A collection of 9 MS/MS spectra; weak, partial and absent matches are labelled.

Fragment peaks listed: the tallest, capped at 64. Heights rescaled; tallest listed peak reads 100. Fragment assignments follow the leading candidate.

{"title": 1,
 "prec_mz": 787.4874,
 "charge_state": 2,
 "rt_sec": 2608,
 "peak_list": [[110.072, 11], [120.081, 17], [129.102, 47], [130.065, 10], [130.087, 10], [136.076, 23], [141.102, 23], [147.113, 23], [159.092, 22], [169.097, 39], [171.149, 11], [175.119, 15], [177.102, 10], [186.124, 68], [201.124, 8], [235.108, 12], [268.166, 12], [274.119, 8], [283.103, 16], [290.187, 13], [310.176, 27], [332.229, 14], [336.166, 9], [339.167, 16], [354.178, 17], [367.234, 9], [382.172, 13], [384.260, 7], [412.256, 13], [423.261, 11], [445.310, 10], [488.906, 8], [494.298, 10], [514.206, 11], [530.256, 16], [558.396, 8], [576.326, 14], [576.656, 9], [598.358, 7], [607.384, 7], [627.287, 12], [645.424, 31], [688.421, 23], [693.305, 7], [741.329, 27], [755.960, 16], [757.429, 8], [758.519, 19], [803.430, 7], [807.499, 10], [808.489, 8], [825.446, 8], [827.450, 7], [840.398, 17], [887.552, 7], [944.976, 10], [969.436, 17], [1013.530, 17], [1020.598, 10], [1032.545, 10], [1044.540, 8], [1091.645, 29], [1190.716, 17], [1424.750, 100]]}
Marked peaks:
- y_1 +K, 147.113
- y_2 +Y, 310.176
- y_3 +L, 423.261
- y_4 +A, 494.298
- y_5 +L, 607.384
- y_7 +SL, 807.499
- y_10 +ANV, 1091.645
- y_11 +V, 1190.716
- y_12^2 +K(+57.02), 688.421
- b_3 +VVK(+57.02), 384.260
- y_1-H2O, 129.102
- y_1-NH3, 130.087
- b_3-NH3, 367.234
- a_2, 171.149
- immonium Y, 136.076
What it could be:
* VVK(+57.02)VANVSLLALYK | favoured, 75%
* (+57.02)-VVKVANVSLLALYK | outside chance, 15%
Localization is not certain.

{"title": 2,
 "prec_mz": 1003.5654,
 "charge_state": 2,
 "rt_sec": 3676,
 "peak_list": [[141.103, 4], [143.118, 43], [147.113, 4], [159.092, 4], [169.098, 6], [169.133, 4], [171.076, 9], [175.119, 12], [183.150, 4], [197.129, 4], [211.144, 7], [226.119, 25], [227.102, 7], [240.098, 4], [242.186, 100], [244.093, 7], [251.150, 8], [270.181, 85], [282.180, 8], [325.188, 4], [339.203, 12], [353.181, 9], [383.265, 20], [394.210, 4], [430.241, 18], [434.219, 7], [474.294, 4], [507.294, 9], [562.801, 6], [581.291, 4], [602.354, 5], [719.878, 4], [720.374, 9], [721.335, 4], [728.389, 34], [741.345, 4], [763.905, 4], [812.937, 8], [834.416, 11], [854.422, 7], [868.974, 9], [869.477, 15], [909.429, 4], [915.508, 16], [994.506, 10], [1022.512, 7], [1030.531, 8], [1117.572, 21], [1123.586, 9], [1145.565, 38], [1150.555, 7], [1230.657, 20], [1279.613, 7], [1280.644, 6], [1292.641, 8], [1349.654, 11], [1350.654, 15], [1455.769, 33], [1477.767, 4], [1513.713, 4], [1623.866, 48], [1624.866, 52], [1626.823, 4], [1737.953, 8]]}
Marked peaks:
- y_1 +K, 147.113
- y_4 +EVV, 474.294
- y_5 +Q, 602.354
- y_8 +AEL, 915.508
- y_10 +SD, 1117.572
- y_11 +I, 1230.657
- y_13 +PQ, 1455.769
- y_13^2, 728.389
- y_14^2 +A, 763.905
- y_15 +P, 1623.866
- y_16^2 +L, 868.974
- b_2 +(+57.02)-LV, 270.181
- b_3 +L, 383.265
- y_13-NH3^2, 719.878
- a_1, 143.118
- a_2, 242.186
- PA-CO internal, 141.103
- PA internal, 169.098
- LP-CO internal, 183.150
- LP internal, 211.144
- PQ internal, 226.119
- LPA internal, 282.180
- PQI internal, 339.203
- PAPQ internal, 394.210
- PAPQI internal, 507.294
- y_16^2+i, 869.477
- y_15+i, 1624.866
What it could be:
* (+57.02)-LVLPAPQISDAELQEVVK | favoured, 70%

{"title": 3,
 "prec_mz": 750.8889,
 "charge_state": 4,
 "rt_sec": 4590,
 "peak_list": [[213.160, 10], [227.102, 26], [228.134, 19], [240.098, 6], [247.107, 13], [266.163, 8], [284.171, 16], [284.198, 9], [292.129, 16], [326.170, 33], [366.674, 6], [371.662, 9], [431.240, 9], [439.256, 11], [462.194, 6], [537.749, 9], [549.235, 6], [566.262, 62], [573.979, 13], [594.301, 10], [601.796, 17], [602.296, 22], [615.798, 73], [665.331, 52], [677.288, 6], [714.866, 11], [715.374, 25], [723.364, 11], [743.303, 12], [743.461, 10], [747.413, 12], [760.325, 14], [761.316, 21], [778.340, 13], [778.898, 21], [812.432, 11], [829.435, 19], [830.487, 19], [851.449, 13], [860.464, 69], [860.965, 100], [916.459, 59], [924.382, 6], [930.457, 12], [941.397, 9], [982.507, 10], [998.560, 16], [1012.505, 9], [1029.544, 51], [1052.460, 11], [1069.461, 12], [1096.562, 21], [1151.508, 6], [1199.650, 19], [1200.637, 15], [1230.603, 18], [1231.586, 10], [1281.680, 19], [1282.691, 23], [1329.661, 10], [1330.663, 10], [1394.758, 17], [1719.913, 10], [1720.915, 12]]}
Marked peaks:
- y_2 +HK, 284.171
- y_3 +F, 431.240
- y_4 +Y, 594.301
- y_7 +FIQ, 982.507
- y_8 +N, 1096.562
- y_9 +K(+57.02), 1281.680
- y_10 +I, 1394.758
- y_11^2 +V, 747.413
- y_13 +PE, 1719.913
- y_13^2, 860.464
- y_13^3, 573.979
- b_2 +QY, 292.129
- b_4 +EQ, 549.235
- b_5 +Q, 677.288
- b_6 +T, 778.340
- b_7 +Y, 941.397
- b_8 +Q, 1069.461
- y_2-H2O, 266.163
- y_13-H2O^2, 851.449
- b_6-H2O, 760.325
- b_6-NH3, 761.316
- b_7-NH3, 924.382
- b_9-NH3, 1151.508
- PEV internal, 326.170
- VIPE internal, 439.256
- y_13^2+i, 860.965
- y_9+i, 1282.691
- y_13+i, 1720.915
What it could be:
* QYEQQTYQVIPEVIK(+57.02)NFIQYFHK | favoured, 75%

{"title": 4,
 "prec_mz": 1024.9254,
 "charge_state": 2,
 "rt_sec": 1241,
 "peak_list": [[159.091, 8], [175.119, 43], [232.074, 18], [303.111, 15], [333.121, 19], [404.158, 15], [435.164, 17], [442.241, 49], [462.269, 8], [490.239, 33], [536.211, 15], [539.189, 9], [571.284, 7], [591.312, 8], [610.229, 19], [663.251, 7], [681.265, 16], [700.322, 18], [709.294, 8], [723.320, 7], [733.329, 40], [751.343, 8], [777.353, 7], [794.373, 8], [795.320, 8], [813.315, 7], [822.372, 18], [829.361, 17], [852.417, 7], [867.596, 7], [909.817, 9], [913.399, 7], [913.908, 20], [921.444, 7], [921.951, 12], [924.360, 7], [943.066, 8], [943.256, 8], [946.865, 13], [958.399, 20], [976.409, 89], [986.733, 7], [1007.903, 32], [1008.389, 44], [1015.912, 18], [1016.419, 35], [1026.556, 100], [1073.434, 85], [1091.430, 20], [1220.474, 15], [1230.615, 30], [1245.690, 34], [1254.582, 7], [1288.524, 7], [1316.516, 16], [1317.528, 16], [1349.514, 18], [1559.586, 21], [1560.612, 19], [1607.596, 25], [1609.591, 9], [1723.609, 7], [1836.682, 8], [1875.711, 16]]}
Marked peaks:
- y_1 +R, 175.119
- y_3 +WE, 490.239
- y_6 +GGE, 733.329
- y_8 +NE, 976.409
- y_9 +D, 1091.430
- y_10 +E, 1220.474
- y_11 +E, 1349.514
- y_13 +EE, 1607.596
- b_3 +(+57.02)-RLD, 442.241
- b_4 +E, 571.284
- b_5 +E, 700.322
- b_6 +E, 829.361
- b_7 +E, 958.399
- b_8 +D, 1073.434
- b_10 +NE, 1316.516
- b_13 +GGE, 1559.586
- a_10, 1288.524
- precursor-H2O^2, 1015.912
- precursor-NH3^2, 1016.419
- immonium W, 159.091
- b_10+i, 1317.528
What it could be:
* (+57.02)-RLDEEEEDNEGGEWER | uncertain, 55%
* RLD(+57.02)EEEEDNEGGEWER | outside chance, 15%
Localization is not certain.

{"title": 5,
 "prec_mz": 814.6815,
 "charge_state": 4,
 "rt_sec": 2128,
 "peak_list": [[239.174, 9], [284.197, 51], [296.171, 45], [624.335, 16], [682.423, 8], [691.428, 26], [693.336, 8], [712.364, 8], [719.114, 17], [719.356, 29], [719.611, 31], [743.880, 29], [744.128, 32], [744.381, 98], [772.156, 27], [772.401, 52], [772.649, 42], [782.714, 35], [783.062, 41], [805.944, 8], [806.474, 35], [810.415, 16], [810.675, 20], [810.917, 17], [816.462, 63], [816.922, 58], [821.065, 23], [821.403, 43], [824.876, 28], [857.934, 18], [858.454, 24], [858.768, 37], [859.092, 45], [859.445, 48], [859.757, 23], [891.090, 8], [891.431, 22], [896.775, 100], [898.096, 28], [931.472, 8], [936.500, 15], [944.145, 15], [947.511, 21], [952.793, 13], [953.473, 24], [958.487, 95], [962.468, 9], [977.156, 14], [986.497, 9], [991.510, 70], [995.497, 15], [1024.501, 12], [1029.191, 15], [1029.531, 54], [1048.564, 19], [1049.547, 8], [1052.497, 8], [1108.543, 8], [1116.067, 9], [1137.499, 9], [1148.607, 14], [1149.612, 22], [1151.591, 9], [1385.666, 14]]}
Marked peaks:
- y_4^2, 296.171
- y_8, 947.511
- y_16^3, 624.335
- y_20^2, 1116.067
- y_20^3, 744.381
- y_21^3 +D, 782.714
- y_22^3 +D, 821.065
- y_23^3 +I, 858.768
- y_24^3 +N, 896.775
- y_25^3 +K(+57.02), 958.487
- y_26^3 +V, 991.510
- y_26^4, 743.880
- y_27^3 +I, 1029.191
- b_3 +AVI, 284.197
- b_6 +VK(+57.02)N, 682.423
- b_13, 1385.666
- b_13^2, 693.336
- b_27^3, 995.497
- y_7-H2O, 858.454
- y_7-NH3, 859.445
- y_9-NH3, 1029.531
- b_15-H2O^2, 810.917
- precursor-NH3^4, 810.415
- y_26^4+i, 744.128
- y_22^3+i, 821.403
What it could be:
* AVIVK(+57.02)NIDDGTSDRPYSHALVAGIDRYPR | outside chance, 25%

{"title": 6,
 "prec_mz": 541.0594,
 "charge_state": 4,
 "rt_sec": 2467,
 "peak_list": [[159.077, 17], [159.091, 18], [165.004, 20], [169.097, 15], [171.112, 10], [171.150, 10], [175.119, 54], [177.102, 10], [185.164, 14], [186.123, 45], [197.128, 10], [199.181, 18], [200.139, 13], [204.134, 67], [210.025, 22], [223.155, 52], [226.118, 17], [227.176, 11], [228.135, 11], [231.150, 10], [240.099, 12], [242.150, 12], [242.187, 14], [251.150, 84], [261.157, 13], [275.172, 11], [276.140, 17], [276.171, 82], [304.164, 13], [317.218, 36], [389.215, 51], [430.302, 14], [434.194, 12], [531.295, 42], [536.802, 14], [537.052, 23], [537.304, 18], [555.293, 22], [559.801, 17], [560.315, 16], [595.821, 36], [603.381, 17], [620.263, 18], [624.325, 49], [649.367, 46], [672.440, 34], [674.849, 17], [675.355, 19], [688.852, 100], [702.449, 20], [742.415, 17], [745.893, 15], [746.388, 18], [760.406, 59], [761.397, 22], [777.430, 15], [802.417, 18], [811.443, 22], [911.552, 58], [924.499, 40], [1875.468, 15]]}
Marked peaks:
- y_2 +GK, 204.134
- y_3 +L, 317.218
- y_4 +L, 430.302
- y_6 +NK, 672.440
- b_2 +HL, 251.150
- b_9^2, 531.295
- b_10^2 +E(+57.02), 624.325
- b_11^2 +E, 688.852
- b_13^2 +LN, 802.417
- y_2-H2O, 186.123
- a_2, 223.155
- precursor-NH3^4, 536.802
- precursor-NH3^4+i, 537.052
- precursor-NH3^4+2i, 537.304
What it could be:
* HLQLAIRNDE(+57.02)ELNKLLGK | outside chance, 35%
* HLQLAIRNDEE(+57.02)LNKLLGK | outside chance, 25%
* HLQLAIRND(+57.02)EELNKLLGK | outside chance, 5%
Localization is not certain.

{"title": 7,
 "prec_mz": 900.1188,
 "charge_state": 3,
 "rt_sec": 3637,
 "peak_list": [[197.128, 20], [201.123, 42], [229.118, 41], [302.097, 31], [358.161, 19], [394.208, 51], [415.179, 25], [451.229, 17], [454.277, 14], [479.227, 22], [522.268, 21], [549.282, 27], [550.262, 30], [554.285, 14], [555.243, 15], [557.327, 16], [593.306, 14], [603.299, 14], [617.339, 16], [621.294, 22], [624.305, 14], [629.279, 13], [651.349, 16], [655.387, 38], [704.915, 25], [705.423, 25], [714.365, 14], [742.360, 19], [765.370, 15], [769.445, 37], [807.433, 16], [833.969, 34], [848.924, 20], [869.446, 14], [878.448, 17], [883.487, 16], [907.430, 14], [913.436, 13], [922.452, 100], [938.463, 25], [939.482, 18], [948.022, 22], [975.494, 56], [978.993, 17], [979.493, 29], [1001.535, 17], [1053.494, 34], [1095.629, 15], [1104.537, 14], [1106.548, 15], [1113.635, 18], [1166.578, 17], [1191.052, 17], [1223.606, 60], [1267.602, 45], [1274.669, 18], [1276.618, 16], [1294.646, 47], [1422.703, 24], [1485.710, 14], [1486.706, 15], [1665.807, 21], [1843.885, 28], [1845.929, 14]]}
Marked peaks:
- y_4, 454.277
- y_5 +Y, 617.339
- y_8 +SSF, 938.463
- y_9 +D, 1053.494
- y_10 +L, 1166.578
- y_11 +G, 1223.606
- y_12 +A, 1294.646
- y_14 +GA, 1422.703
- y_19, 1843.885
- y_19^2, 922.452
- y_20^2 +I, 978.993
- b_2 +EV, 229.118
- b_6, 629.279
- b_7 +L, 742.360
- b_11, 1106.548
- b_13 +GL, 1276.618
- y_11-H2O^2, 603.299
- y_19-H2O^2, 913.436
- b_26-H2O^2, 1267.602
- a_2, 201.123
- a_7, 714.365
- DEG internal, 302.097
- DEGL internal, 415.179
- PGD(-18.01)GLG internal, 479.227
- y_20^2+i, 979.493
What it could be:
* EVVDEGLIPGD(-18.01)GLGAAGLDSSFYGHLK | favoured, 80%

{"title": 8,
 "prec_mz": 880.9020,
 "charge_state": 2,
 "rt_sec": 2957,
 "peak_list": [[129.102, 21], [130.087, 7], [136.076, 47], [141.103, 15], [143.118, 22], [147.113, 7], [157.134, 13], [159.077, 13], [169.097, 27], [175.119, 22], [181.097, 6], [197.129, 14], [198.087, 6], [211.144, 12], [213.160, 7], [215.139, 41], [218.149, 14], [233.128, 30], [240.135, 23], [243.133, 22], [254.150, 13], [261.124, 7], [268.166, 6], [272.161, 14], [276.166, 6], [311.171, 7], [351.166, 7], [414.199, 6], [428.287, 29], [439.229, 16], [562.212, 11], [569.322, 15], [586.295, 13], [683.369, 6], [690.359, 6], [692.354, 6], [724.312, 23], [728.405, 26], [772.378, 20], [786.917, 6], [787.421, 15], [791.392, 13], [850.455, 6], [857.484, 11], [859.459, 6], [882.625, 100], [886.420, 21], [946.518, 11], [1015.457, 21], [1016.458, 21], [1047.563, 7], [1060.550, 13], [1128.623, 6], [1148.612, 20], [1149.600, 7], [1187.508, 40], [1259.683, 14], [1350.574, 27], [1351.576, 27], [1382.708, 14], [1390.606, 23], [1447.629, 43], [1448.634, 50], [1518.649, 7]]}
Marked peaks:
- y_1 +R, 175.119
- y_2 +T, 276.166
- y_3 +Y, 439.229
- y_4 +F, 586.295
- y_5 +W, 772.378
- y_6 +N, 886.420
- y_7 +E, 1015.457
- y_8 +D(+57.02), 1187.508
- y_9 +Y, 1350.574
- y_10 +P, 1447.629
- y_10^2, 724.312
- y_11 +A, 1518.649
- b_2 +EL, 243.133
- a_2, 215.139
- PYD(+57.02)E internal, 562.212
- immonium Y, 136.076
- y_7+i, 1016.458
- y_9+i, 1351.576
- y_10+i, 1448.634
What it could be:
* ELAPYD(+57.02)ENWFYTR | favoured, 75%

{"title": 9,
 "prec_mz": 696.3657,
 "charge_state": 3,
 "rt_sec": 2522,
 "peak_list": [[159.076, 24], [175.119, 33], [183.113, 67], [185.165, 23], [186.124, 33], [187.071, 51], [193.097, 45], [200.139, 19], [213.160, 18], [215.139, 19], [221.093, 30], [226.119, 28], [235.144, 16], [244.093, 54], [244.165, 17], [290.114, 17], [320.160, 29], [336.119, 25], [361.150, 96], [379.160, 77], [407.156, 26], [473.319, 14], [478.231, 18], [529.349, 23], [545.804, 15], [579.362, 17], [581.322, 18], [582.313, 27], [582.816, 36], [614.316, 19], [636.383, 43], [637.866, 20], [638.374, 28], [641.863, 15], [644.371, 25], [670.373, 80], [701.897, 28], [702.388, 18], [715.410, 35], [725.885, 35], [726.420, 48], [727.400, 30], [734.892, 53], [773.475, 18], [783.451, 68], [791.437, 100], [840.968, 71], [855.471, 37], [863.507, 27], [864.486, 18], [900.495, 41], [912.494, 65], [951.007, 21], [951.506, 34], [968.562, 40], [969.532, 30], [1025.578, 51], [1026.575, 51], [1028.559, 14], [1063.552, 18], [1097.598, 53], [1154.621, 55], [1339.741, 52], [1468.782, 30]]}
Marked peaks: no ion series assigned
What it could be: no reliable match

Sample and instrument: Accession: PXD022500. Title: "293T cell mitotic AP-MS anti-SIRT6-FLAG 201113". The material is from Homo sapiens. The study asks how SIRT6 and the anaphase-promoting complex (APC/C) regulate each other during mitosis. HEK293T cells stably expressing FLAG-tagged SIRT6 or an empty vector were arrested in mitosis with paclitaxel, and anti-FLAG immunoprecipitates were analysed by affinity purification mass spectrometry to find SIRT6 interaction partners. Recorded for this sample: strain: HEK293T; material: cells; treatment: paclitaxel (mitotic arrest); time: mitosis; medium: DMEM with 10% fetal bovine serum; extract: anti-FLAG immunoprecipitation, in-gel digest. For digestion, trypsin was used. Note that the data were acquired on Q Exactive HF with HCD fragmentation.